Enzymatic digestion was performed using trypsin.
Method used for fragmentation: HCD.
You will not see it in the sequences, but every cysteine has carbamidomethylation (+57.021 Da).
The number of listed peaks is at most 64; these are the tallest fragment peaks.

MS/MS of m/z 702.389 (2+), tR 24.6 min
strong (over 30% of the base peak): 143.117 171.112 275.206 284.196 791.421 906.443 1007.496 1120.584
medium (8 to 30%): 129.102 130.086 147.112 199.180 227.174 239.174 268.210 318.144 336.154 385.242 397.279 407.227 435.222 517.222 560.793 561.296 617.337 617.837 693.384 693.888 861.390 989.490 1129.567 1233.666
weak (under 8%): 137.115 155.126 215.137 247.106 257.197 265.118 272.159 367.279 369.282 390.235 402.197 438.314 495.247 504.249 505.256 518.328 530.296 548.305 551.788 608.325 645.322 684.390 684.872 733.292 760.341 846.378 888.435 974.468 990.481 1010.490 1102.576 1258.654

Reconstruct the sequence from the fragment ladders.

Charge 2+ and m/z 702.389 put the neutral mass of the precursor at 1402.763 Da.

y series from the C-terminal end, starting value H2O + H+ (19.018):
y1 147.112: +128.094 = K
y2 275.206: +128.094 = K
y3 390.235: +115.029 = D
y4 518.328: +128.093 = K
y(n) 791.421: +273.093 = a gap, perhaps S + W
y(n) 906.443: +115.022 = D
y(n) 1007.496: +101.053 = T
y(n) 1120.584: +113.088 = L/I
y(n) 1233.666: +113.082 = L/I
The last y ion falls 170.10 short of MH+, which corresponds to a gap, perhaps A + V, or G + L/I

The b series goes from the N-terminus, and its starting value is a proton (1.007):
b2 171.112: +170.105 = a gap, perhaps A + V, or G + L/I
b3 284.196: +113.084 = L/I
b4 397.279: +113.083 = L/I
b(n) 1129.567: +732.288 = residues not identified by this step
Difference between MH+ less water and the last b ion: 256.19 = a gap consistent with K + K

These singly charged ions give only part of the sequence: <gap 170.105>LLTD<gap 273.093>KDKK. Mass does not tell L from I, so L stands for either.

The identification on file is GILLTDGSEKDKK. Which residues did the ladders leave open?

GI weighs 170.106, for the gap of 170.105.
GSE weighs 273.096, for the gap of 273.093.
Its calculated mass is 1402.767 Da, and the precursor gives 1402.763.

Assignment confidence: almost certain
Explained peaks: 129.102 = y(1)-H2O, 130.086 = y(1)-NH3, 143.117 = a(2), 147.112 = y(1), 171.112 = b(2), 199.180 = internal IL-CO, 215.137 = internal LT, 227.174 = internal IL, 257.197 = y(2)-H2O, 275.206 = y(2), 284.196 = b(3), 369.282 = a(4), 390.235 = y(3), 397.279 = b(4), 402.197 = internal GSEK, 495.247 = y(9)-H2O++, 504.249 = y(9)++, 518.328 = y(4), 551.788 = y(10)-H2O++, 560.793 = y(10)++, 561.296 = y(10)++ iso1, 608.325 = y(11)-H2O++, 617.337 = y(11)++, 617.837 = y(11)++ iso1, 693.384 = precursor-H2O++, 693.888 = precursor-H2O++ iso1, 791.421 = y(7), 888.435 = y(8)-H2O, 906.443 = y(8), 989.490 = y(9)-H2O, 1007.496 = y(9), 1102.576 = y(10)-H2O, 1120.584 = y(10), 1129.567 = b(11), 1233.666 = y(11)